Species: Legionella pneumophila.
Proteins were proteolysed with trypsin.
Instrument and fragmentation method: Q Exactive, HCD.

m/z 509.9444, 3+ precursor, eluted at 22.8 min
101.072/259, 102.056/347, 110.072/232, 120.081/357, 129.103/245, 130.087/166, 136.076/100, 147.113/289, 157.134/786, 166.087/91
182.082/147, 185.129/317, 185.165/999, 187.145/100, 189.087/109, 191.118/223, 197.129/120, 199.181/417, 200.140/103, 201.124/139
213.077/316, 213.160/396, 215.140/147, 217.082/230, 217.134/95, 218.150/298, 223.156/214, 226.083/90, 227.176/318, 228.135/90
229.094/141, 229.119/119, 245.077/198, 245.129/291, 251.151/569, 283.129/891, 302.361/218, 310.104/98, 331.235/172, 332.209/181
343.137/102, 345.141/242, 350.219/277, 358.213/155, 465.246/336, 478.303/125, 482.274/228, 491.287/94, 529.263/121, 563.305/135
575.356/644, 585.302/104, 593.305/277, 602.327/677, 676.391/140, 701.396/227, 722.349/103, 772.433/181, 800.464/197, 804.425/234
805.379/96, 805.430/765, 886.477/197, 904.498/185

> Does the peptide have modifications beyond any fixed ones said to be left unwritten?
No.

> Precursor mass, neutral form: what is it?
Multiplying (m/z − 1.00728) by 3 gives a neutral mass of 1526.811 Da.

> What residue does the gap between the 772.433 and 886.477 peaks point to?
The residue mass of asparagine (N) is 114.043, which matches the gap of 114.044.

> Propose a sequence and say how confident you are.
ALSEQINAVNNNIK
Chance of being right: 0.99

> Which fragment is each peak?
157.134: a2, 602.327: y5, 102.056: imm. E, 185.129: b2, 147.113: y1, 101.072: imm. Q, 129.103: y1-H2O, 701.396: y6, 886.477: y8, 772.433: y7, 130.087: y1-NH3, 529.263: b5, 585.302: y5-NH3

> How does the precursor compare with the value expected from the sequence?
Computed m/z 509.9424, giving +4.0 ppm error.

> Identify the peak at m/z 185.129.
Ion b2 is the peak at m/z 185.129: the first 2 residues (AL), charge 1+.

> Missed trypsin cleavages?
Missed sites: 0.

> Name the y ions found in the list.
y1, y5, y6, y7 and y8.